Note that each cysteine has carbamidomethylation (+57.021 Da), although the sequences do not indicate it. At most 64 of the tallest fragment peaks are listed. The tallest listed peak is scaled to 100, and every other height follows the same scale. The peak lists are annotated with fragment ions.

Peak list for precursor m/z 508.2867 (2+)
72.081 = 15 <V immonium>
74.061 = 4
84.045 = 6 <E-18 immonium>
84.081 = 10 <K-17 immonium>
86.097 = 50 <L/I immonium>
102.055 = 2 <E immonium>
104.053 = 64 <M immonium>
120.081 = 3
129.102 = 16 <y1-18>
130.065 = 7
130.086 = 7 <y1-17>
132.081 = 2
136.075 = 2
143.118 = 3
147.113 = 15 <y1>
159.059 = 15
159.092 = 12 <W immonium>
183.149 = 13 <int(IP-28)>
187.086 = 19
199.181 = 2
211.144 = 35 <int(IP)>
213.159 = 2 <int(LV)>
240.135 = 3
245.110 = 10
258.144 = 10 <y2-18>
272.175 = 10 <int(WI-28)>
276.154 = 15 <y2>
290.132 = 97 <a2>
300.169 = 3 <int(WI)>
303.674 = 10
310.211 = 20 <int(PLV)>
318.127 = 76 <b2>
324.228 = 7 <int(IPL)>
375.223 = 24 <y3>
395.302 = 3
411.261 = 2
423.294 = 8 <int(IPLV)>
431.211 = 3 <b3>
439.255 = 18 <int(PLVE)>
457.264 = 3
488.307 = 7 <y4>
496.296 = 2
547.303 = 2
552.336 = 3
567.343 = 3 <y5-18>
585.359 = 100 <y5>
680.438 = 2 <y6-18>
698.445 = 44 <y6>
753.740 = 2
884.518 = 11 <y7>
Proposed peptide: MWIPLVEK 0.99
PTMs: none; Monoisotopic mass: 1014.5572 Da; Mass error: +1.6 ppm; Backbone bonds with an ion: 7 of 7; Observed mass: 1014.559 Da; Order not shown by the fragments: none

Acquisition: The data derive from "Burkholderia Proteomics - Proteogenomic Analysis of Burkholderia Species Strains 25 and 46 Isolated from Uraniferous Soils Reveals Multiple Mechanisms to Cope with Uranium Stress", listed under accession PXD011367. Sample from Burkholderia sp. H5.7(2011). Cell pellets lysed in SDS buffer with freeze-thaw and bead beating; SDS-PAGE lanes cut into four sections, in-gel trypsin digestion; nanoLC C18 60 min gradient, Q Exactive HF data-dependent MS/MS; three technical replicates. Recorded for this sample: strain: SRS-46; genome: SAMN08567954; material: cells; treatment: untreated (no uranium); dose: 0 µM uranium; time: 1 day; medium: 4 M medium with 0.04% yeast extract. The proteins underwent trypsin digestion.